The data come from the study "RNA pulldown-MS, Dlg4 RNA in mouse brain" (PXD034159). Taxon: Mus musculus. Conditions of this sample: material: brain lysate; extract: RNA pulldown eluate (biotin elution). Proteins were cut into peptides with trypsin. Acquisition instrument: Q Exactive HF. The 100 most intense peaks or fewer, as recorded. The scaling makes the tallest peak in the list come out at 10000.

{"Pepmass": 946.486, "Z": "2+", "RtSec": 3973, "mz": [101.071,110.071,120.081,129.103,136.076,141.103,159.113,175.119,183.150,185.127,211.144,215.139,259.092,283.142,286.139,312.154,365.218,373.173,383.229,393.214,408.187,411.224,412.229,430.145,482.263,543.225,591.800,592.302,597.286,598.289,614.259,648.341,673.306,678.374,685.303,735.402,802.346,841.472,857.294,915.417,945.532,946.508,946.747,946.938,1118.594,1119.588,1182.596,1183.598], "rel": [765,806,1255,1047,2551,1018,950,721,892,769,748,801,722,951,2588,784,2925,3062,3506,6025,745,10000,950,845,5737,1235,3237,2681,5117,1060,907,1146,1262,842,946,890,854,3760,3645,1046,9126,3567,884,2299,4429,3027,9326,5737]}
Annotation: y3+ (408.187), y6+ (673.306), y7+ (802.346), y11+ (1182.596), y11++ (591.800), y12++ (648.341), b3+ (312.154), b4+ (411.224), b5+ (482.263), b6+ (597.286), y1-H2O+ (129.103), y11-CH4SO+ (1118.594), b4-H2O+ (393.214), a4+ (383.229), internal LP-CO (183.150), internal LP (211.144), internal VAD (286.139), internal SVAD (373.173), imm(Q) (101.071), imm(H) (110.071), b4+ 13C (412.229), y11++ 13C (592.302), b6+ 13C (598.289), y11-CH4SO+ 13C (1119.588), y11+ 13C (1183.598)
Top hit: [Gln->pyro-Glu]-QISVADLPGLIEGAHM[Oxidation]NK
Estimated confidence: high, 90%
Modifications: cyclisation to pyroglutamate on the N-terminus and oxidation on M16 | Chemical formula: C82H134N22O27S | Calculated monoisotopic mass: 1890.9509 Da | Backbone bonds with an ion: 8 of 17 | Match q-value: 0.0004 | Protein's organism: Mus musculus | Neutral mass: 1890.957 Da | Order taken from the database: Q1-S3, P8-I11, G13-H15, M16-K18